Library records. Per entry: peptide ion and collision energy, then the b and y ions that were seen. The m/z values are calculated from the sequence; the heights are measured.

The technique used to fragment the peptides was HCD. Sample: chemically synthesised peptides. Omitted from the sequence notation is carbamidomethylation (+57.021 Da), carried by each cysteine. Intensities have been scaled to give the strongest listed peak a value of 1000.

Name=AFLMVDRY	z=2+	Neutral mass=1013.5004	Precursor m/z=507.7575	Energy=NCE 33
# Product m/z	Relative	assignment
182.081	90	y1
219.113	480	b2
332.197	130	b3
338.182	170	y2
453.209	140	y3
552.278	570	y4
683.318	1000	y5
796.402	870	y6
943.471	30	y7
//

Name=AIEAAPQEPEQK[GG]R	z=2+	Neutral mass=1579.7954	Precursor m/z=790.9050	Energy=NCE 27
# Product m/z	Relative	assignment
175.119	20	y1
185.128	70	b2
314.171	90	b3
385.208	200	b4
417.257	20	y2
456.245	160	b5
545.315	10	y3
563.286	540	y8(2+)
598.805	120	y9(2+)
634.323	50	y10(2+)
698.844	70	y11(2+)
771.411	230	y5
810.399	40	b8
900.453	70	y6
1028.512	30	y7
1125.565	1000	y8
1196.602	110	y9
1267.639	50	y10
1396.682	30	y11
//

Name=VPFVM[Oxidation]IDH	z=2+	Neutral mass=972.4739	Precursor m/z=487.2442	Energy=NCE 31
# Product m/z	Relative	assignment
156.077	280	y1
197.128	90	b2
271.104	180	y2
344.197	140	b3
384.188	130	y3
389.184	40	y6(2+)
437.710	1000	y7(2+)
531.223	230	y4
630.292	370	y5
777.360	450	y6
874.413	110	y7
//

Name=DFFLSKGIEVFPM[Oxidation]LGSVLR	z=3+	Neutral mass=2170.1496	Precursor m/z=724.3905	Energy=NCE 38
# Product m/z	Relative	assignment
175.119	357	y1
263.103	536	b2
288.203	89	y2
387.271	36	y3
396.226	54	y7(2+)
410.171	571	b3
444.752	714	y8(2+)
474.303	125	y4
518.286	54	y9(2+)
523.255	179	b4
531.325	875	y5
610.287	89	b5
644.409	1000	y6
738.382	36	b6
791.444	303	y7
795.404	161	b7
888.497	607	y8
908.488	107	b8
1035.566	71	y9
1037.530	232	b9
1136.599	71	b10
1263.677	18	y11
1433.782	18	y13
//

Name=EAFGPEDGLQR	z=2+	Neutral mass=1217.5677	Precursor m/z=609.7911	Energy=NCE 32
# Product m/z	Relative	assignment
175.119	160	y1
201.087	630	b2
303.178	60	y2
348.155	50	b3
359.180	20	y6(2+)
405.177	20	b4
407.706	1000	y7(2+)
416.262	30	y3
436.217	290	y8(2+)
473.283	590	y4
509.751	160	y9(2+)
588.310	810	y5
717.353	330	y6
814.405	700	y7
871.427	970	y8
1018.495	250	y9
1089.532	20	y10
//

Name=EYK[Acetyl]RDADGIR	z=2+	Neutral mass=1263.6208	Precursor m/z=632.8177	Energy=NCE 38
# Product m/z	Relative	assignment
175.119	480	y1
345.224	1000	y3
531.289	190	y5
568.296	100	y9(2+)
646.315	210	y6
734.347	120	b5
920.411	450	b7
977.432	80	b8
//

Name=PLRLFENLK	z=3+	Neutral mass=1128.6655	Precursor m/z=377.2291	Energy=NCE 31
# Product m/z	Relative	assignment
147.113	490	y1
184.126	60	b3(2+)
211.144	300	b2
240.668	20	b4(2+)
260.197	130	y2
314.202	70	b5(2+)
367.245	90	b3
374.240	90	y3
378.724	170	b6(2+)
435.745	160	b7(2+)
460.272	170	y7(2+)
480.329	60	b4
503.282	70	y4
516.814	1000	y8(2+)
627.398	70	b5
650.351	60	y5
756.440	260	b6
763.435	30	y6
870.483	320	b7
//

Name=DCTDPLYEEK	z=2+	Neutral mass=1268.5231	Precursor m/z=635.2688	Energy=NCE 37
# Product m/z	Relative	assignment
147.113	140	y1
276.065	410	b2
276.155	240	y2
377.113	60	b3
389.703	110	y6(2+)
405.198	210	y3
492.139	20	b4
568.261	520	y4
681.345	140	y5
778.398	1000	y6
893.425	120	y7
994.473	150	y8
//

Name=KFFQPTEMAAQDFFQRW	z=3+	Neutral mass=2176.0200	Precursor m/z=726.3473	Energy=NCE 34
# Product m/z	Relative	assignment
205.097	250	y1
276.171	30	b2
318.666	30	y4(2+)
361.198	430	y2
375.203	60	b6(2+)
392.200	30	y5(2+)
423.239	50	b3
439.724	70	b7(2+)
489.257	630	y3
505.244	140	b8(2+)
513.743	20	y7(2+)
540.763	100	b9(2+)
551.298	280	b4
576.281	30	b10(2+)
636.325	850	y4
648.350	30	b5
697.824	20	b12(2+)
749.398	60	b6
783.394	910	y5
878.441	620	b7
898.421	1000	y6
1009.481	560	b8
1026.479	470	y7
1080.518	310	b9
1097.516	280	y8
1151.555	170	b10
1168.553	120	y9
1299.594	20	y10
1394.641	30	b12
//

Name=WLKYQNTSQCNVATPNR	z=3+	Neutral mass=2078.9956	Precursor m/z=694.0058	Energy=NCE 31
# Product m/z	Relative	assignment
175.119	50	y1
300.171	100	b2
386.215	390	y3
428.266	30	b3
466.224	20	y8(2+)
467.743	20	b7(2+)
487.262	350	y4
511.259	20	b8(2+)
558.299	1000	y5
575.288	20	b9(2+)
591.329	40	b4
655.303	20	b10(2+)
657.368	230	y6
712.325	40	b11(2+)
719.388	50	b5
761.859	40	b12(2+)
771.411	280	y7
833.430	50	b6
890.923	80	y15(2+)
931.441	290	y8
934.478	40	b7
947.465	30	y16(2+)
1021.510	40	b8
1059.500	100	y9
1146.532	60	y10
1149.569	30	b9
//

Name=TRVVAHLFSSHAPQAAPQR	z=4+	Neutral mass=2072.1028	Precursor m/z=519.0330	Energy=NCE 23
# Product m/z	Relative	assignment
332.698	300	b6(2+)
384.212	1000	y7(2+)
389.240	200	b7(2+)
400.230	100	y3
412.560	100	b11(3+)
436.239	100	b12(3+)
511.276	200	b14(3+)
534.955	100	b15(3+)
542.305	100	y5
618.336	300	b11(2+)
648.826	400	y12(2+)
653.854	600	b12(2+)
705.368	200	y13(2+)
767.416	200	y7
//

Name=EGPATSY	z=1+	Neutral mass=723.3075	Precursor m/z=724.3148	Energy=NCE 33
# Product m/z	Relative	assignment
182.081	343	y1
187.071	257	b2
269.113	343	y2
284.124	914	b3
355.161	371	b4
370.161	400	y3
441.198	57	y4
456.209	343	b5
538.251	1000	y5
543.241	143	b6
595.272	114	y6
//

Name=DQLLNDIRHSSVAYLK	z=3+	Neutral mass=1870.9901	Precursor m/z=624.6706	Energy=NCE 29
# Product m/z	Relative	assignment
147.113	120	y1
244.093	750	b2
260.197	90	y2
357.177	190	b3
423.260	50	y3
470.261	20	b4
494.297	40	y4
530.799	40	y9(2+)
587.341	340	y10(2+)
644.854	70	y11(2+)
680.398	30	y6
689.857	30	b12(2+)
699.331	20	b6
701.875	520	y12(2+)
725.376	90	b13(2+)
758.418	920	y13(2+)
767.430	40	y7
806.908	70	b14(2+)
814.960	1000	y14(2+)
863.450	20	b15(2+)
904.489	30	y8
//